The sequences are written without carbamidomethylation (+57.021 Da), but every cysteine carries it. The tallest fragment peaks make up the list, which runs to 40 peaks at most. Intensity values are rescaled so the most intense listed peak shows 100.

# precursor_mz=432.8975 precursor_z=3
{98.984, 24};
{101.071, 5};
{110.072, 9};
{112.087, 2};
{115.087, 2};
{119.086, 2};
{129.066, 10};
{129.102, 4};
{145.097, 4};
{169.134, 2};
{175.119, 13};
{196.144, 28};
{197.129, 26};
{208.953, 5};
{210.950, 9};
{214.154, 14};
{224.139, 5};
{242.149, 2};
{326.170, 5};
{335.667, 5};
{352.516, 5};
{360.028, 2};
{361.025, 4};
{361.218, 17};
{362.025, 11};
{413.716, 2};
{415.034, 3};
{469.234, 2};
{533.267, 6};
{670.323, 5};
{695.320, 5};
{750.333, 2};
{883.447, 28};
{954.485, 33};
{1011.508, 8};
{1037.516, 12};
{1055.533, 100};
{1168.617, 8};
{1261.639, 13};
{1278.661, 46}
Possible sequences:
#1 QITAGRHGDSVR [99%]
Source protein: Keratin, type II cytoskeletal 1 (KRT1, P04264) | Protein's organism: Homo sapiens | Measured neutral mass: 1295.671 Da | Residues the ladder does not order: G8-D9, S10-V11
Marked peaks:
101.071	a1
110.072	immonium H
112.087	immonium R-NH3
129.066	internal AG
175.119	y1
214.154	a2
224.139	b2-H2O
242.149	b2
326.170	b3-NH3
335.667	y6²⁺
352.516	y10³⁺
361.218	y3
413.716	y7²⁺
469.234	y9-NH3²⁺
533.267	y5
670.323	y6
883.447	y8
954.485	y9
1037.516	y10-H2O
1055.533	y10
1168.617	y11

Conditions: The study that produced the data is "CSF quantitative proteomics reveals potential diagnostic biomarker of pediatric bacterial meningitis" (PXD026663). Material from Homo sapiens was analysed. Conditions of this sample: material: cerebrospinal fluid. Protein digestion was performed with trypsin. For these measurements the instrument was Q Exactive. Multiply charged fragments may be listed at their singly charged m/z, since the data were charge-deconvoluted.